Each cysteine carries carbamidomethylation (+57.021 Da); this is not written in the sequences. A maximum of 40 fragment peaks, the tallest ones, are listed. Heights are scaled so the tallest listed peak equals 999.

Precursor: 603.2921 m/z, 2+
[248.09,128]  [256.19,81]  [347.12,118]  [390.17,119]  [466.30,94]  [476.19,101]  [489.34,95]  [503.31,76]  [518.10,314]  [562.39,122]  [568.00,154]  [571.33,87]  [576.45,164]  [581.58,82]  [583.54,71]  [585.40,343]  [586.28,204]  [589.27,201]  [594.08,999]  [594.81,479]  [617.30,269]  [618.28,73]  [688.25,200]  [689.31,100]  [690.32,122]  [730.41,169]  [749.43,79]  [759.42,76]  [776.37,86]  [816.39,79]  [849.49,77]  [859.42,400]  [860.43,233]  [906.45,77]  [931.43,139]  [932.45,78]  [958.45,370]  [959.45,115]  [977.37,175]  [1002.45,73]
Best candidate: SCVELVQDAGK
Confidence: 99%
PTMs: only the fixed ones
Intensity explained: 62%
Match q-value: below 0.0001
Residues the ladder does not order: S1-C2, G10-K11
Ion assignments:
| m/z | ion |
|---|---|
| 390.17 | y4 |
| 518.10 | y5 +Q |
| 617.30 | y6 +V |
| 730.41 | y7 +L |
| 859.42 | y8 +E |
| 958.45 | y9 +V |
| 248.09 | b2 +SC |
| 347.12 | b3 +V |
| 476.19 | b4 +E |
| 589.27 | b5 +L |
| 688.25 | b6 +V |
| 816.39 | b7 +Q |
| 931.43 | b8 +D |
| 1002.45 | b9 +A |
| 571.33 | b5-H2O |
| 594.08 | precursor-H2O++ |
| 618.28 | y6 iso1 |
| 689.31 | b6 iso1 |
| 860.43 | y8 iso1 |
| 932.45 | b8 iso1 |
| 959.45 | y9 iso1 |

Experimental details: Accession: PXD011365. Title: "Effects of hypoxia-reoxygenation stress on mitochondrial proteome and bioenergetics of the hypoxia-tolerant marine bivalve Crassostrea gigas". The sample originates from Magallana gigas. Conditions of this sample: material: gill mitochondria; extract: phosphoprotein-enriched mitochondrial proteins. enzyme=trypsin. Expect fragment mass errors of up to 0.5 m/z.